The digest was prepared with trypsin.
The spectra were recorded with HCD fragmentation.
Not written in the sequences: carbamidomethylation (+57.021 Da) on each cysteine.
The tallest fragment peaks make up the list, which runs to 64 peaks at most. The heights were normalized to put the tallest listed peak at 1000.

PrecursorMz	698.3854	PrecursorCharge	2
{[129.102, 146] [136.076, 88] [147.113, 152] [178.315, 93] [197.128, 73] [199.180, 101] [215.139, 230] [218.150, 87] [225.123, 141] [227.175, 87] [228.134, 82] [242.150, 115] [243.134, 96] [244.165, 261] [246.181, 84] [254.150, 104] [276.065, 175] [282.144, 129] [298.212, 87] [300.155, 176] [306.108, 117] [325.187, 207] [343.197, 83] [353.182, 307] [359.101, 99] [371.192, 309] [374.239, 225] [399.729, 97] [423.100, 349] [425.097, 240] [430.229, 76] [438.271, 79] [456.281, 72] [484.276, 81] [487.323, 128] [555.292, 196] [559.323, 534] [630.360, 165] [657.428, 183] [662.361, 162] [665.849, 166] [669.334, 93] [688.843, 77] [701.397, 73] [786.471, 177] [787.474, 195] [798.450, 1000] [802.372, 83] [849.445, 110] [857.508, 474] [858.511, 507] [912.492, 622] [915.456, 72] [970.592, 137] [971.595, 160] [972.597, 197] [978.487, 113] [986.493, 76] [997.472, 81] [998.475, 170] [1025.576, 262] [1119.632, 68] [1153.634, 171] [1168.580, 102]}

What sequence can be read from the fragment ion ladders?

From precursor m/z 698.3854 and charge 2+, the neutral mass comes to 1394.756 Da.

y series, read from the C-terminus, starting from water plus a proton (19.018):
y1 147.113: +128.095 = K
y2 244.165: +97.052 = P
y 559.323: +315.158 = an unassigned stretch
y 630.360: +71.037 = A
y 701.397: +71.037 = A
y 798.450: +97.053 = P
y 912.492: +114.042 = N
y 1025.576: +113.084 = L/I
y 1153.634: +128.058 = a gap (could be Q, or A + G, in either order)
Mass difference, last y ion to MH+: 242.13 = a gap (could be E + L/I, or K + N, in either order)

b-ion ladder, read starting at the N-terminus, from a single proton (1.007):
b2 243.134: +242.127 = a gap (could be E + L/I, or K + N, in either order)
b3 300.155: +57.021 = G
b4 371.192: +71.037 = A
b5 484.276: +113.084 = L/I

What the steps support is <gap 242.127>GALNPAA<gap 315.158>PK; they leave the rest open. Leu and Ile weigh the same, so both are written L.

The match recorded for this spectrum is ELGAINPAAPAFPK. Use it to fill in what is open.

242.127: EL, 242.127 by calculation
315.158: PAF, 315.158 by calculation
Calculated mass 1394.756 Da; observed 1394.756 Da.

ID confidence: 0.99
Ions assigned: 129.10 [y(1)-H2O] | 147.11 [y(1)] | 215.14 [a(2)] | 225.12 [b(2)-H2O] | 228.13 [int IN] | 242.15 [int LGA] | 243.13 [b(2)] | 244.17 [y(2)] | 282.14 [b(3)-H2O] | 300.16 [b(3)] | 325.19 [int INP] | 343.20 [a(4)] | 353.18 [b(4)-H2O] | 371.19 [b(4)] | 399.73 [y(8)^2] | 456.28 [a(5)] | 484.28 [b(5)] | 555.29 [int PAAPAF] | 559.32 [y(5)] | 630.36 [y(6)] | 701.40 [y(7)] | 798.45 [y(8)] | 912.49 [y(9)] | 1025.58 [y(10)] | 1153.63 [y(12)]
Apparently also in the isolation window: CDM[Oxidation]IAEGIIGAVK/2 at m/z 696.85, with 246.18 [y(2)] | 276.07 [b(2)] | 374.24 [y(4)] | 423.10 [b(3)] | 487.32 [y(5)] | 657.43 [y(7)] | 786.47 [y(8)] | 857.51 [y(9)] | 970.59 [y(10)]